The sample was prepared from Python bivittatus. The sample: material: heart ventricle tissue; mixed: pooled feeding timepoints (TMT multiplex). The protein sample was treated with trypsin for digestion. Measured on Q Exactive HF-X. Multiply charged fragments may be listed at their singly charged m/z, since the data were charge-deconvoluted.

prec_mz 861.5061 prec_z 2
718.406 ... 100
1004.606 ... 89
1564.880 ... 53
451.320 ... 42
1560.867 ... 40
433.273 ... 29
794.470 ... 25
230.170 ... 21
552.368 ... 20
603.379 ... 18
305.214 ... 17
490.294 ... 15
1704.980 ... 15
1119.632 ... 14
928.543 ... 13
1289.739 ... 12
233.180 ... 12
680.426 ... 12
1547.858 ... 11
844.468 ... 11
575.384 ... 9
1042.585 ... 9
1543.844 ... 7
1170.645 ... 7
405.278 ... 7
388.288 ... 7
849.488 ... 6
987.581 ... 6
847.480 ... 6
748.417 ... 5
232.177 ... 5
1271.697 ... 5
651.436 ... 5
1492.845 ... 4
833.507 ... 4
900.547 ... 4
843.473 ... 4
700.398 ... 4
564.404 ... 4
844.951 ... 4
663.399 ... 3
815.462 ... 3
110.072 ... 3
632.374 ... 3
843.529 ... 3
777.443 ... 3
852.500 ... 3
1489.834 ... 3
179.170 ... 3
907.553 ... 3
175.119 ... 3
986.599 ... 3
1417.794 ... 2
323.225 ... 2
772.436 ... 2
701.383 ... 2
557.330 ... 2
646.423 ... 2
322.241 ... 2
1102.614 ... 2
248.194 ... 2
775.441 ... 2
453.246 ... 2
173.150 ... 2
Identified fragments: y1 = 451.32; y2 = 552.37; y3 = 680.43; y4 = 794.47; y5 = 907.55; y6 = 1004.61; y7 = 1119.63; y9 = 1289.74; b1 = 433.27; b2 = 490.29; b3 = 603.38; b4 = 718.41; b5 = 815.46; b6 = 928.54; b7 = 1042.59; b8 = 1170.65; b9 = 1271.70; y3-NH3 = 663.40; y4-NH3 = 777.44; y6-H2O = 986.60; y6-NH3 = 987.58; y7-NH3 = 1102.61; b4-H2O = 700.40; b4-NH3 = 701.38; a1 = 405.28; a3 = 575.38; a6 = 900.55; parent-H2O(2+) = 852.50; int(PINQ) = 453.25; intact tag = 305.21
Rank 1: (tmtpro)-QGIDPINQTK(tmtpro)
Reliability: 99%
PTMs: a TMTpro tag on the N-terminus and a TMTpro tag on K10 | Molecular formula: C63[13C]14H130N16[15N]4O23 | Calculated monoisotopic mass: 1720.9969 Da | Mass error: +0.4 ppm | Share of listed intensity explained: 65% | Bond coverage: 9 of 9 | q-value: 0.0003 | Source protein: Kinesin light chain (KLC4, A0A9F2NVF2) | Order taken from the database: none